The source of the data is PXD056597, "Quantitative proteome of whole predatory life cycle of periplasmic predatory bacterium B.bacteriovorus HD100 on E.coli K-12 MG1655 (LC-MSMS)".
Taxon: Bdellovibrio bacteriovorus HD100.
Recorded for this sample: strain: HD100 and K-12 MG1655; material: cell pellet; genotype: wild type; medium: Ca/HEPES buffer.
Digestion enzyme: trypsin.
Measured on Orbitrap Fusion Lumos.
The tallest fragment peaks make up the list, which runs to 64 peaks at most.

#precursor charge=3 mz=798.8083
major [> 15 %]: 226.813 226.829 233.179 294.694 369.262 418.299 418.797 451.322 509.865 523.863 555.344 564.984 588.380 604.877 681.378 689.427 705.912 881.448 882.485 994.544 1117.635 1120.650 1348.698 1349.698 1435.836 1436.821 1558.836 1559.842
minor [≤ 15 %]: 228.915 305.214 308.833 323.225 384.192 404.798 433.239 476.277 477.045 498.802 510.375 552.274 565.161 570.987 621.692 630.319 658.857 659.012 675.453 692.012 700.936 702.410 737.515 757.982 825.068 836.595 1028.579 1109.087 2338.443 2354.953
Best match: [TMTpro]-K[TMTpro]VPLPQEIAEAIGQHR
Confidence: very likely
PTMs: a TMTpro tag on the N-terminus and a TMTpro tag on K1
Elemental formula: C95[13C]14H182N26[15N]4O29
Calculated mass: 2393.4040 Da
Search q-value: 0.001
Protein: HD-GYP domain-containing protein (Bd1822, Q6MM25)
Protein positions: 368-383
Protein's organism: Bdellovibrio bacteriovorus
Order not fixed by the main ion series: P3-L4, P5-E7, I8-E10, A11-R16
What each peak is:
681.378 y6
994.544 y9
1348.698 y12
1558.836 y14
737.515 b1
369.262 b1++
836.595 b2
418.797 b2++
523.863 b4++
700.936 b7++
305.214 intact tag
1349.698 y12 M+1
1559.842 y14 M+1